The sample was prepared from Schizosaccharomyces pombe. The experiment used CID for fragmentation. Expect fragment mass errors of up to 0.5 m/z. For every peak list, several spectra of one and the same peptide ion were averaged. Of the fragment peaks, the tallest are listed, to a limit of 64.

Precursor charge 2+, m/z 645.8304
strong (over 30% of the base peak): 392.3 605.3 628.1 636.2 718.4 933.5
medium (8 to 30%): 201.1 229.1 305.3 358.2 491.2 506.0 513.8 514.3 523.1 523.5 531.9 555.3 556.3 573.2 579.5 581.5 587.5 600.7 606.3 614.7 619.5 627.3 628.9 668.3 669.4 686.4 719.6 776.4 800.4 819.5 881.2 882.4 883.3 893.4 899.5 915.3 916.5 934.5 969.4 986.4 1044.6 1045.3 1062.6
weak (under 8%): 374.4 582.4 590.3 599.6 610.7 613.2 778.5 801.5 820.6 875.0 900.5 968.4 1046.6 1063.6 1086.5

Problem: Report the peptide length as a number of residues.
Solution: 12 amino acid residues.

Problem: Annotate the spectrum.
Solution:
| m/z | ion |
|---|---|
| 201.1 | a2 |
| 229.1 | b2 |
| 305.3 | y3 |
| 358.2 | b3 |
| 374.4 | y4-H2O |
| 392.3 | y4 |
| 491.2 | y5 |
| 531.9 | y10++ |
| 555.3 | b5-H2O |
| 573.2 | b5 |
| 605.3 | y6 |
| 606.3 | y6 isotope |
| 668.3 | b6-H2O |
| 686.4 | b6 |
| 718.4 | y7 |
| 719.6 | y7 isotope |
| 800.4 | b7 |
| 819.5 | y8 |
| 820.6 | y8 isotope |
| 882.4 | b8-NH3 |
| 883.3 | b8-NH3 isotope |
| 899.5 | b8 |
| 900.5 | b8 isotope |
| 933.5 | y9 |
| 934.5 | y9 isotope |
| 968.4 | b9-H2O |
| 969.4 | b9-NH3 |
| 986.4 | b9 |
| 1044.6 | y10-H2O |
| 1062.6 | y10 |
| 1063.6 | y10 isotope |

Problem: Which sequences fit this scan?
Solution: DLENTLNVSGTK
P(correct): 99%

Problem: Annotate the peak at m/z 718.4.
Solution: m/z 718.4, ion y7, the last 7 residues (LNVSGTK), charge 1+.